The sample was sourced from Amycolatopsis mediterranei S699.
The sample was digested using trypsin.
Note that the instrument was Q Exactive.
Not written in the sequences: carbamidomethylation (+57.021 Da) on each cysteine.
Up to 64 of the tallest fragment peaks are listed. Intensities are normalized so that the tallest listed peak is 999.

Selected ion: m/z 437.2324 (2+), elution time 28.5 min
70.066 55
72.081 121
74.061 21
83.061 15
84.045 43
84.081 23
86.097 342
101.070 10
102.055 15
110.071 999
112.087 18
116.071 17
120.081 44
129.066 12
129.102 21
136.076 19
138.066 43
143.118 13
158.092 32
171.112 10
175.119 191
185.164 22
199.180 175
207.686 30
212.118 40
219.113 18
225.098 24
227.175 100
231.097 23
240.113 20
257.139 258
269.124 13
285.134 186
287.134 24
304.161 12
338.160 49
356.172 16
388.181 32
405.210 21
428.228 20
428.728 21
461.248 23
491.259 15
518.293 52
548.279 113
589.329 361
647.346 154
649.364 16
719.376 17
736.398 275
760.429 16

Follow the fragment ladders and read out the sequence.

The precursor sits at m/z 437.2324 with charge 2+, so the neutral mass is 872.450 Da.

y series from the C-terminal end, starting value H2O + H+ (19.018):
y1 175.119: +156.101 = R
y2 304.161: +129.042 = E
y3 405.210: +101.049 = T
y4 518.293: +113.083 = L/I
y5 589.329: +71.036 = A
y6 736.398: +147.069 = F
Delta mass, final y ion to intact peptide (MH+): 137.06 = H

The b-ion series, read from the N-terminus, with a start of 1.007 (one proton):
b2 285.134: +284.127 = a gap that may be F + H (this step gives no order)
b3 356.172: +71.038 = A

The peptide in the match is HFALTER, at 872.450 Da by calculation. Caveat: nothing in these steps tells L from I.

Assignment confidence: very high
Identified fragments:
* 74.06 = Imm-T
* 84.05 = Imm-E-H2O
* 86.10 = Imm-L/I
* 102.06 = Imm-E
* 110.07 = Imm-H
* 112.09 = Imm-R-NH3
* 120.08 = Imm-F
* 158.09 = y1-NH3
* 175.12 = y1
* 219.11 = internal-FA
* 231.10 = internal-TE
* 257.14 = a2
* 285.13 = b2
* 287.13 = y2-NH3
* 304.16 = y2
* 338.16 = b3-H2O
* 356.17 = b3
* 388.18 = y3-NH3
* 405.21 = y3
* 428.23 = parent-H2O^2
* 428.73 = parent-H2O^2 iso1
* 518.29 = y4
* 589.33 = y5
* 719.38 = y6-NH3
* 736.40 = y6